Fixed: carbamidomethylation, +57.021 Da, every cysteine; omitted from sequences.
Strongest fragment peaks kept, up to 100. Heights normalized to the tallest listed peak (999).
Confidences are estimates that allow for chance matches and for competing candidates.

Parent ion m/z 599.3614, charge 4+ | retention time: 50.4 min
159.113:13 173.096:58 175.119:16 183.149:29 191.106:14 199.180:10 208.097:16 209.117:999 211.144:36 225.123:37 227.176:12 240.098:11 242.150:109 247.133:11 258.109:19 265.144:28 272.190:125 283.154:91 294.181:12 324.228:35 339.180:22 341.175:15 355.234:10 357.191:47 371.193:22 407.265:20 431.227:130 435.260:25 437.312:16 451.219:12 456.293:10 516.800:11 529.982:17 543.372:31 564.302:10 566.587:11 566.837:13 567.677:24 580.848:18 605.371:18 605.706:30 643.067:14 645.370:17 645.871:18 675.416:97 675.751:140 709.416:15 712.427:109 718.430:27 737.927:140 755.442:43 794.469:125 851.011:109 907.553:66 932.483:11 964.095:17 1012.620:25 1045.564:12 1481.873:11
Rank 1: LQEPLLLLGKEKFAGVDIRVR [0.99]
Modified residues: none; Elemental formula: C110H188N30O29; Precursor error: +0.3 ppm; Share of listed intensity explained: 42%; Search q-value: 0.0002; Source protein: Small ribosomal subunit protein uS9 (RpS16, Q9W237); Observed mass: 2393.416 Da; Order not fixed by the main ion series: L1-Q2, F13-D17, I18-V20
Fragment assignments: y1 175.119 | y4 543.372 | y4++ 272.190 | y9++ 516.800 | y10++ 580.848 | y11++ 645.370 | y12++ 709.416 | y13++ 737.927 | y14++ 794.469 | y14+++ 529.982 | y15++ 851.011 | y15+++ 567.677 | y16++ 907.553 | y16+++ 605.371 | y17++ 964.095 | y17+++ 643.067 | y18++ 1012.620 | y18+++ 675.416 | y19+++ 718.430 | b2 242.150 | b3 371.193 | b2-NH3 225.123 | b4-NH3 451.219 | b5-NH3 564.302 | PLL internal 324.228 | PLLL internal 437.312 | y16+++ M+1 605.706 | y11++ M+1 645.871 | y18+++ M+1 675.751

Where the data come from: The sample was obtained from Drosophila melanogaster. Experimental condition: material: ovary; extract: streptavidin-enriched biotinylated peptides. The protease used was trypsin. Precursors were fragmented using HCD; instrument: Orbitrap Eclipse.